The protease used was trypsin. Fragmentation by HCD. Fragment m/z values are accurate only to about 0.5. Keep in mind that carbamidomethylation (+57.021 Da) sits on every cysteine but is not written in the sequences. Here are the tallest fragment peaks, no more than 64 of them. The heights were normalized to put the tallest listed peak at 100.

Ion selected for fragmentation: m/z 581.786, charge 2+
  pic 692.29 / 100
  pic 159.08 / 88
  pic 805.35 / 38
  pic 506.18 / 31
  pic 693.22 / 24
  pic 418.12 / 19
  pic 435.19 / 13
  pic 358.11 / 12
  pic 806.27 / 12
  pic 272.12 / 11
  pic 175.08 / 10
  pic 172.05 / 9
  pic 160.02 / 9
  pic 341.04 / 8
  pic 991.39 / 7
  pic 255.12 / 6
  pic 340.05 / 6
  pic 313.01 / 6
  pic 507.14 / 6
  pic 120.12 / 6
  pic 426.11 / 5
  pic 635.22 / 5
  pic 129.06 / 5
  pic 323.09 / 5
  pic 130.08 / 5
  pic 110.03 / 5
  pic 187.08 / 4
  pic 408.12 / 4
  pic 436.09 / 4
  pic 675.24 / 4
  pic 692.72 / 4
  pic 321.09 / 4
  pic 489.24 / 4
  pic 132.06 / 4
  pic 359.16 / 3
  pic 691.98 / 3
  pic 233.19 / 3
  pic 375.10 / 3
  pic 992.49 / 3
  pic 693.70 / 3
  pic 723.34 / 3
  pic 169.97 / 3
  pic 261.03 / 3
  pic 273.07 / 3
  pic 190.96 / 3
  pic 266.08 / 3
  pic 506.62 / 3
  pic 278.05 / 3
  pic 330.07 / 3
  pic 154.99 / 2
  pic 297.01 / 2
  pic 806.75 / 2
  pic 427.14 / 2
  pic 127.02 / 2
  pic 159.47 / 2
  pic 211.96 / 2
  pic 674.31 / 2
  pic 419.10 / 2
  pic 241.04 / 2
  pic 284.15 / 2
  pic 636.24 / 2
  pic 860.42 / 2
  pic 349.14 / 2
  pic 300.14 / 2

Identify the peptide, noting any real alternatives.
GNWIGEAPYR (confidence 99%)

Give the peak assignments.
y1 175.08, y3 435.19, y4 506.18, y5 635.22, y6 692.29, y7 805.35, y8 991.39, b2 172.05, b3 358.11, y2-NH3 321.09, y3-NH3 418.12, y4-NH3 489.24, y6-H2O 674.31, y6-NH3 675.24, b2-NH3 154.99, b3-H2O 340.05, b3-NH3 341.04, a3 330.07, immonium W 159.08, b3 M+1 359.16, y3-NH3 M+1 419.10, y3 M+1 436.09, y5 M+1 636.24, y7 M+1 806.27, y8 M+1 992.49

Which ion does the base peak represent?
What appears at m/z 692.29 is y6, namely the last 6 residues (GEAPYR), charge 1+.

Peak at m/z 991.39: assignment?
The ion at m/z 991.39 is y8, corresponding to the last 8 residues (WIGEAPYR), charge 1+.

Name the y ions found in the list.
y1, y3, y4, y5, y6, y7 and y8.

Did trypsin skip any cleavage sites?
It has none.